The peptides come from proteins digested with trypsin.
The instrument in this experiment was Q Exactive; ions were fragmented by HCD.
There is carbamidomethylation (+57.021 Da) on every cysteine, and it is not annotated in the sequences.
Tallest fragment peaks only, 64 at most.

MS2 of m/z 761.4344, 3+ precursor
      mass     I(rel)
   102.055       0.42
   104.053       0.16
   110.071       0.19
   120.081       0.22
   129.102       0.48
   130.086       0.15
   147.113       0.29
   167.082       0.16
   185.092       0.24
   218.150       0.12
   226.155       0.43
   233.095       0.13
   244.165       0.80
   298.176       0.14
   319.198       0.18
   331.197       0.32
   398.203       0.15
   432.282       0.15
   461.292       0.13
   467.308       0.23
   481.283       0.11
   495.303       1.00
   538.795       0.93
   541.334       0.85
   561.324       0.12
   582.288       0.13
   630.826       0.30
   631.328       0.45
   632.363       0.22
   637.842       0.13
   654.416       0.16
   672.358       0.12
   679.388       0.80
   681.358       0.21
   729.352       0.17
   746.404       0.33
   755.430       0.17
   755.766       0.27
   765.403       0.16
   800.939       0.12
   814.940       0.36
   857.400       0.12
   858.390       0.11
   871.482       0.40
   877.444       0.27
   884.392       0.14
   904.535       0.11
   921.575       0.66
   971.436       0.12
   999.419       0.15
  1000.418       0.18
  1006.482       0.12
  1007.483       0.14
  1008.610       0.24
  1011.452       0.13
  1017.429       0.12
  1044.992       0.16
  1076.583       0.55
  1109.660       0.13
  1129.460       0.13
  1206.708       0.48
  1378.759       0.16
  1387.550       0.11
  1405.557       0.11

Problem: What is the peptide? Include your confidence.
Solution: RGPAIPSPKGDPTSPAVIPLSPK
Reliability: 99%

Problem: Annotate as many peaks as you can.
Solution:
b5 495.303
b11^2 538.795
y5 541.334
b7 679.388
y2 244.165
y9 921.575
b11 1076.583
y1-H2O 129.102
y12 1206.708
y2-H2O 226.155
b18^2 871.482
b17^2 814.940
y3 331.197
y1 147.113
precursor-H2O^3 13C 755.766
int(PS) 185.092
y10 1008.610
a5 467.308
b14^2 681.358
y6-NH3^2 319.198
precursor-H2O^3 755.430
int(PS-H2O) 167.082
b16^2 765.403
y6 654.416
y14 1378.759
int(PKGD) 398.203
y1-NH3 130.086
int(IPS) 298.176
b13^2 637.842
y11 1109.660
int(PSPKGD) 582.288
y9^2 461.292
b14-H2O^2 672.358
b9 904.535
b10^2 481.283